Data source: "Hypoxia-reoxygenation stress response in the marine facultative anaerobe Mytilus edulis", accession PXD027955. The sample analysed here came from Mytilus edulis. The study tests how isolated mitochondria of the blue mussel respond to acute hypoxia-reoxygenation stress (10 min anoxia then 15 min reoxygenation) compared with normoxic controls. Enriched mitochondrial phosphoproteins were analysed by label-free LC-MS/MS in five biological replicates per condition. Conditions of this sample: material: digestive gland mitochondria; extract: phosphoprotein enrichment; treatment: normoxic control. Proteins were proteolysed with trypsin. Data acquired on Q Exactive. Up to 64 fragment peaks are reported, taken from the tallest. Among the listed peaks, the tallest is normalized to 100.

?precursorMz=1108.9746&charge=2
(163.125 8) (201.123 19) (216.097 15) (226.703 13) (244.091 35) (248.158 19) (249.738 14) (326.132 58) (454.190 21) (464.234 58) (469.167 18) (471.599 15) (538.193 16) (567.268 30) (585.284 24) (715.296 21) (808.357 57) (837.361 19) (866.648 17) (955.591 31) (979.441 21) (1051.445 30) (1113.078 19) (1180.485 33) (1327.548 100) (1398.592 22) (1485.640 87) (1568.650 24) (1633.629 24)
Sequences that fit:
1) EVDQLM[Oxidation]SAFENENTESETK [99%]
Modifications: oxidation on M6
Calculated monoisotopic mass: 2215.9427 Da
Precursor mass error: -3.6 ppm
Bonds covered: 9 of 18
Protein: Reticulon-like protein (MEDL_61993, A0A8S3UVX9)
Neutral mass: 2215.935 Da
Marked peaks:
y11	1327.548
y13	1485.640
y4	464.234
b3-H2O	326.132
y7	808.357
int. DQ	244.091
y10	1180.485
y9	1051.445
b5-H2O	567.268
y14-CH4SO	1568.650
b5	585.284
y12	1398.592
b6-NH3	715.296
b4-H2O	454.190
a2	201.123
y2	248.158
int. NT	216.097